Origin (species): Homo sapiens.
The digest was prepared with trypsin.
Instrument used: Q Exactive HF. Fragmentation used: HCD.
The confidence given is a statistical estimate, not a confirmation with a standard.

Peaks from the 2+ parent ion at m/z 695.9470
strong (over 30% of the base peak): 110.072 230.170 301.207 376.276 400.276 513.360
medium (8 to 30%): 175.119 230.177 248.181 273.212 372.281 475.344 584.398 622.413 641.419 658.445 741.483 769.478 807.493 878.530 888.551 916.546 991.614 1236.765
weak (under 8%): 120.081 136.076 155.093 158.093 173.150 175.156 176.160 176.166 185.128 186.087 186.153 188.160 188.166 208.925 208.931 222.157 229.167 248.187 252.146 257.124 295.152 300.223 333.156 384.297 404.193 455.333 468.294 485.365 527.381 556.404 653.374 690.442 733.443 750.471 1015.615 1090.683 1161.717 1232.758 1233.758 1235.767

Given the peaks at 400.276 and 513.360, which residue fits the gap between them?
Difference 113.084, in line with leucine or isoleucine (L/I) (residue mass 113.084).

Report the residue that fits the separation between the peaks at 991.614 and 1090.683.
A residue mass of 99.068, that of valine (V), matches the observed gap of 99.069.

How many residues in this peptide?
9 amino acid residues.

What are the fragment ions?
- 120.081: Imm-F
- 158.093: int. GQ-CO
- 185.128: int. LA
- 186.087: int. GQ
- 230.170: tag ion
- 257.124: int. AGQ
- 273.212: a1
- 301.207: b1
- 333.156: int. GQF
- 372.281: a2
- 376.276: y1
- 400.276: b2
- 404.193: int. AGQF
- 475.344: y2
- 485.365: a3
- 513.360: b3
- 556.404: a4
- 584.398: b4
- 622.413: y3
- 641.419: b5
- 733.443: y4-NH3
- 741.483: a6
- 750.471: y4
- 769.478: b6
- 807.493: y5
- 878.530: y6
- 888.551: a7
- 916.546: b7
- 991.614: y7
- 1015.615: b8
- 1090.683: y8

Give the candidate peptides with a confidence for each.
[TMT6plex]-AVLAGQFVK[TMT6plex] (0.99)

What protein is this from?
Mucosa-associated lymphoid tissue lymphoma translocation protein 1 (MALT1, Q9UDY8), residues 137 to 145.

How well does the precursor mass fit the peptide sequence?
Computed m/z 695.9448, giving +3.2 ppm error.

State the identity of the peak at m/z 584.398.
m/z 584.398 is labelled b4, which refers to the first 4 residues (AVLA), charge 1+.